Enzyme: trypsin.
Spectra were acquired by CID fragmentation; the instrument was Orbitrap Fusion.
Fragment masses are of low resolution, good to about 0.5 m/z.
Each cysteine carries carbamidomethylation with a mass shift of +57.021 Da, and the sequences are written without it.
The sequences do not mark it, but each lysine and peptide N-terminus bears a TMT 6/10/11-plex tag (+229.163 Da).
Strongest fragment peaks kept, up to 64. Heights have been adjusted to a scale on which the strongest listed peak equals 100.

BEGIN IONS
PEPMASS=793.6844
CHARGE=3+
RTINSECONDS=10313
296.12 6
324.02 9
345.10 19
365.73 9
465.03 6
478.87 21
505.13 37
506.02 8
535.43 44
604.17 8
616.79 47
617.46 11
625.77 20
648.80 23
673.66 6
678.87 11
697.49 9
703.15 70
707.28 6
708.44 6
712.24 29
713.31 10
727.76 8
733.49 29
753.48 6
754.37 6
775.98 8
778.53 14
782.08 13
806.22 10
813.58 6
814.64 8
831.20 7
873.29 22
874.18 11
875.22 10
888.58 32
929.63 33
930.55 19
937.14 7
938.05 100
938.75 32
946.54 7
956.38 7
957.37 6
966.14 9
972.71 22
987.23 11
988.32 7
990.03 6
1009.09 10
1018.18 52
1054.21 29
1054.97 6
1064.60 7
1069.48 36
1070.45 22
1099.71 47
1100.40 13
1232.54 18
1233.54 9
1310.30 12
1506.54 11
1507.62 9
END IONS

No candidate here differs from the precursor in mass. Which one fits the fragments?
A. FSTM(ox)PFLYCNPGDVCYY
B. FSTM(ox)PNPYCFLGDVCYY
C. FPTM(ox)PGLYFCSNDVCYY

A
b and y ion matches: 12 for A, 5 for B and 4 for C.

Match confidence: highly likely, 90%
Alternatives: FSTMP(ox)FLYCNPGDVCYY	less likely, 5%
Annotation for the leading candidate: y2 at 345.10, y3 at 505.13, y4 at 604.17, y7 at 873.29, y8 at 987.23, y10 at 1310.30, b4 at 712.24, b6 at 956.38, b6(2+) at 478.87, b7 at 1069.48, b7(2+) at 535.43, b8 at 1232.54, b8(2+) at 616.79, b10 at 1506.54, b13(2+) at 888.58, b14(2+) at 938.05, b15(2+) at 1018.18, b16(2+) at 1099.71, b15-H2O(2+) at 1009.09, y3 isotope at 506.02, b4 isotope at 713.31, y7 isotope at 874.18, b6 isotope at 957.37, y8 isotope at 988.32, b7 isotope at 1070.45, b8 isotope at 1233.54, b10 isotope at 1507.62